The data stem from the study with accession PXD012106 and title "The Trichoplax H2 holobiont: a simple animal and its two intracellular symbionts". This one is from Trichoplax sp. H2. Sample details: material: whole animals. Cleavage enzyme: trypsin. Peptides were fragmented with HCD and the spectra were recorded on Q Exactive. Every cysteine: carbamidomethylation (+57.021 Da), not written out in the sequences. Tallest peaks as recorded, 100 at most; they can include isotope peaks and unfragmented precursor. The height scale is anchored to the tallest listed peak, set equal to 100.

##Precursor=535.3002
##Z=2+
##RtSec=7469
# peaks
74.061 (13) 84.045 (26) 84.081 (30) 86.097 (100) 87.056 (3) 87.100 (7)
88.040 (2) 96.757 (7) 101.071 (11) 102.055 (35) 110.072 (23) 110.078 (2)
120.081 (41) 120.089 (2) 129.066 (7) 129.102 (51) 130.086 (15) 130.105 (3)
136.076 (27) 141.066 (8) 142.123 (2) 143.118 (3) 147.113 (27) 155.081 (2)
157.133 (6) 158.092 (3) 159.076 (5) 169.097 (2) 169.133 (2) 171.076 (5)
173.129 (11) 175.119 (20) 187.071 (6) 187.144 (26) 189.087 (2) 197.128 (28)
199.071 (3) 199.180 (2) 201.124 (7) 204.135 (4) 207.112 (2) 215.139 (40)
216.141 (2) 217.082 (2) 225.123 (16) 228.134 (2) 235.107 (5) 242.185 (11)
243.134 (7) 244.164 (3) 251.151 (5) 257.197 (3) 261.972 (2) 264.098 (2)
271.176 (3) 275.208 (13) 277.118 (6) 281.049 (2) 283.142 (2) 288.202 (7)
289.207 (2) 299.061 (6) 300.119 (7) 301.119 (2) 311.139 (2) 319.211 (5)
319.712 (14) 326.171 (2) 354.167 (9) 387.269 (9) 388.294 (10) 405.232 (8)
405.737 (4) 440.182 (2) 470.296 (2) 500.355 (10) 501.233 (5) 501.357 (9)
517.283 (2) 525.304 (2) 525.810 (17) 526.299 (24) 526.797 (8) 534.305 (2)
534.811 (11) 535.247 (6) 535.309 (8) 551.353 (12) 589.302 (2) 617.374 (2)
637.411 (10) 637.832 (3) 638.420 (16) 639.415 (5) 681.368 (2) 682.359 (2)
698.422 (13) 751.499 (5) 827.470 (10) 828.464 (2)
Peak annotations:
y(1): 147.11
y(2): 275.21
y(3): 388.29
y(4): 551.35
y(5): 698.42
y(6): 827.47
b(2): 243.13
y(1)-18: 129.10
y(1)-17: 130.09
y(2)-18: 257.20
y(6)-18(2+): 405.23
b(2)-18: 225.12
b(3)-18: 354.17
b(4)-18: 501.23
a(1): 102.06
a(2): 215.14
parent-18(2+): 526.30
internal-LK: 242.19
internal-EF: 277.12
internal-FY: 311.14
internal-EFY: 440.18
Imm-E-18: 84.05
Imm-K-17: 84.08
Imm-L/I: 86.10
Imm-F: 120.08
Imm-Y: 136.08
Imm-L/I M+1: 87.10
y(1)-18 M+1: 130.11
a(2) M+1: 216.14
y(6)-18(2+) M+1: 405.74
parent-18(2+) M+1: 526.80
Possible sequences:
1. ELEFYLKK - 0.99
Modified residues: none | Monoisotopic mass: 1068.5855 Da | Intensity explained: 58% | Bond coverage: 6 of 7 | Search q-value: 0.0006 | Precursor neutral mass: 1068.586 Da | Residues whose order the peaks leave open: E1-L2